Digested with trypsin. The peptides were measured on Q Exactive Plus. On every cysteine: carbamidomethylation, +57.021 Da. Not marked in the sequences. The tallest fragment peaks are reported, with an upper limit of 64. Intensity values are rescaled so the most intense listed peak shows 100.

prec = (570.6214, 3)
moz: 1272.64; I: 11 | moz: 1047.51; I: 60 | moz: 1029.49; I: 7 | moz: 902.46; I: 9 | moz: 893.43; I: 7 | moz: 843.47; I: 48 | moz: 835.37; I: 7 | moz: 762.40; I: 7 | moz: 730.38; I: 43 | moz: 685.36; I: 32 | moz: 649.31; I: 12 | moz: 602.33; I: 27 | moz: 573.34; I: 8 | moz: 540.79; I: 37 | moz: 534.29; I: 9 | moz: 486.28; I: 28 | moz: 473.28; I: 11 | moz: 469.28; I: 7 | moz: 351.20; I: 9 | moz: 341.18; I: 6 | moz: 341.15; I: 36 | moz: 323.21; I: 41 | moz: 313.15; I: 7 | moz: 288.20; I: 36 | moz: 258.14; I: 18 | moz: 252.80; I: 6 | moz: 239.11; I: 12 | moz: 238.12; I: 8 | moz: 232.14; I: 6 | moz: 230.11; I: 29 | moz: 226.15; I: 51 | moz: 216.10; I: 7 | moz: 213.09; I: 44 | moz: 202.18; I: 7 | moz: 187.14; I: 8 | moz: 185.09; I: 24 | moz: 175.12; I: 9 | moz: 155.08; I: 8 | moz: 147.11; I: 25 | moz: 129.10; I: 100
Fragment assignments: y1-H2O at 129.10, y1 at 147.11, a2 at 185.09, b2 at 213.09, y2-NH3 at 258.14, a3 at 313.15, int PPK at 323.21, b3 at 341.15, y5 at 534.29, y6 at 649.31, y13(2+) at 685.36, y7 at 762.40, y8 at 893.43, y10-H2O at 1029.49, y10 at 1047.51, y12 at 1272.64
Leading candidate: PDQPPKPGMIDSATQK
Estimated confidence: high
Alternative assignments: none
Mods: none
Theoretical neutral mass: 1708.8454 Da
Mass error: -1.8 ppm
Explained intensity: 51%
Bonds covered: 9 of 15
Precursor neutral mass: 1708.842 Da
Specificity: one end was not made by the enzyme
Stretches of unproven order: P1-D2, P5-K6, P7-G8, S12-Q15